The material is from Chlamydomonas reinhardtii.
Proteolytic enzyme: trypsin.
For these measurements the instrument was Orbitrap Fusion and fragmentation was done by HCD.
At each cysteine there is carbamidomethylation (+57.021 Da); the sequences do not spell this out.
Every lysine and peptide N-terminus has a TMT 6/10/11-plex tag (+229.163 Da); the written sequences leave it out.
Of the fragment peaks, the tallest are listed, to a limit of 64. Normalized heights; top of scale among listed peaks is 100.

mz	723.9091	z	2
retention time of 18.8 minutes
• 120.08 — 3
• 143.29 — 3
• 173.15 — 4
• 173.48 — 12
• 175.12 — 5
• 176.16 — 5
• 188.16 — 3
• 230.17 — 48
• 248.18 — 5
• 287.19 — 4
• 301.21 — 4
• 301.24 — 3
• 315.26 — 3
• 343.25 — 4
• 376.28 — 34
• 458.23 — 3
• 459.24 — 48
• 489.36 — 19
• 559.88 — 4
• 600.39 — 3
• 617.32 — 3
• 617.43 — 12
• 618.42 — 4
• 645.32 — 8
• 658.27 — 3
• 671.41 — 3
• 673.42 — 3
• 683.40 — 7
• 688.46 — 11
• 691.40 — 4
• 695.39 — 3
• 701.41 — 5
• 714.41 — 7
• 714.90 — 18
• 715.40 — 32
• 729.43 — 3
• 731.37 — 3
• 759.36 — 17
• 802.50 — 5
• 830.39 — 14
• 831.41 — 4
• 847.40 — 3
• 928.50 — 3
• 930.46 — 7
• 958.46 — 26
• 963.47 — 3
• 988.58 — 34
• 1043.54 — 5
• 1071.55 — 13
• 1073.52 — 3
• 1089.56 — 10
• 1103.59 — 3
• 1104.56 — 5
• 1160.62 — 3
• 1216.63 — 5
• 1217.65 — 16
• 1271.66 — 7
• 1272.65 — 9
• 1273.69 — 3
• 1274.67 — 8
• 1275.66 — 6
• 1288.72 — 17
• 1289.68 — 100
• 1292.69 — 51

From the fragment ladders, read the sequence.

The precursor, m/z 723.9091 with charge state 2+, has neutral mass 1445.804 Da.

y ladder from the C-terminus, baseline water + proton = 19.018:
y1 376.28: +357.26 = K(+229.16)
y2 489.36: +113.08 = L/I
y3 617.43: +128.07 = Q
y4 688.46: +71.03 = A
y5 802.50: +114.04 = N
y6 988.58: +186.08 = W
y7 1103.59: +115.01 = D
y8 1160.62: +57.03 = G
Step from the final y ion to the whole peptide (MH+): 286.19 = G with the terminal +229.16

Starting from a proton (1.007), the b series reads from the N-terminus:
b1 287.19: +286.18 = G with the terminal +229.16
b3 459.24: +172.05 = a gap (could be D + G, in either order)
b4 645.32: +186.08 = W
b5 759.36: +114.04 = N
b6 830.39: +71.03 = A
b7 958.46: +128.07 = Q
b8 1071.55: +113.09 = L/I
Subtract the last b ion from the whole peptide (MH+, less water): 357.25 = K(+229.16)

This spectrum was matched to GGDWNAQLK, which has a computed mass of 1445.803 Da. Note that the steps do not separate L from I.

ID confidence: near certain, 99%
Fragment annotation: 230.17: intact tag, 287.19: b1, 376.28: y1, 459.24: b3, 489.36: y2, 600.39: y3-NH3, 617.43: y3, 645.32: b4, 688.46: y4, 714.90: prec-H2O^2+, 715.40: prec-NH3^2+, 731.37: a5, 759.36: b5, 802.50: y5, 830.39: b6, 930.46: a7, 958.46: b7, 988.58: y6, 1043.54: a8, 1071.55: b8, 1103.59: y7, 1160.62: y8